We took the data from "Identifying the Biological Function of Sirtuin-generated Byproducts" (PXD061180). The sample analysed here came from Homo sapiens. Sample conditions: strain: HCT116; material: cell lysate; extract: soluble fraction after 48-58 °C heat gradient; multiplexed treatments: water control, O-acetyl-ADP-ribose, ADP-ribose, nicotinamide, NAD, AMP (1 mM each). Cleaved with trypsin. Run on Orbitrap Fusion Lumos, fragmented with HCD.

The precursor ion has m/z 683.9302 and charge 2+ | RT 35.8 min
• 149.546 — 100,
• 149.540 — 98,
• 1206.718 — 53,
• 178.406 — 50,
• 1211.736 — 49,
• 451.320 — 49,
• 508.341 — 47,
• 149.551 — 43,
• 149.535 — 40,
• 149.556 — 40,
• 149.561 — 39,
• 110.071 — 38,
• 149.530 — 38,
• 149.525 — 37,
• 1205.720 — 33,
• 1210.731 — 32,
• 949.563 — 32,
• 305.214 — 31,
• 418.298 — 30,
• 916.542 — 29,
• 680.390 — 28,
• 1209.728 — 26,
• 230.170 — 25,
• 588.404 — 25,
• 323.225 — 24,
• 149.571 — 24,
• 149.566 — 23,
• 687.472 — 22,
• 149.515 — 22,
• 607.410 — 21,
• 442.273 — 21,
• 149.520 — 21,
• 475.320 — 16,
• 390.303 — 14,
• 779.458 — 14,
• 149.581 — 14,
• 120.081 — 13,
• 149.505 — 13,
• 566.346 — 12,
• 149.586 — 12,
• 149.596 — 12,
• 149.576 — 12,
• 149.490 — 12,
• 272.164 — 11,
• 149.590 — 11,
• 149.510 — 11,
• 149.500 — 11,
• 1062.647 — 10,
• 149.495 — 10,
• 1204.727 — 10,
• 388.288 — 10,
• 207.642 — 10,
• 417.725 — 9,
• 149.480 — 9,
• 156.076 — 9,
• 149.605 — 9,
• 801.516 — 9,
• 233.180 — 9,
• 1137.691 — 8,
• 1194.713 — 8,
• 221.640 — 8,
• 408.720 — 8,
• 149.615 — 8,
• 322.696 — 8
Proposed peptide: [TMTpro]-LGLVNDK[TMTpro]
Confidence: high
Mods: a TMTpro tag on the N-terminus and a TMTpro tag on K7 | Formula: C49[13C]14H109N11[15N]4O17 | Error: -1.4 ppm | Explained intensity: 20% | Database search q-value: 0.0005 | From protein: Regulator of nonsense transcripts 2 (UPF2, Q9HAU5) | Precursor neutral mass: 1365.846 Da
Matched peaks:
451.32: y(1) +K[TMTpro]
566.35: y(2) +D
680.39: y(3) +N
779.46: y(4) +V
949.56: y(6) +GL
418.30: b(1) +[TMTpro]-L
475.32: b(2) +G
588.40: b(3) +L
687.47: b(4) +V
801.52: b(5) +N
916.54: b(6) +D
390.30: a(1)
305.21: cleaved tag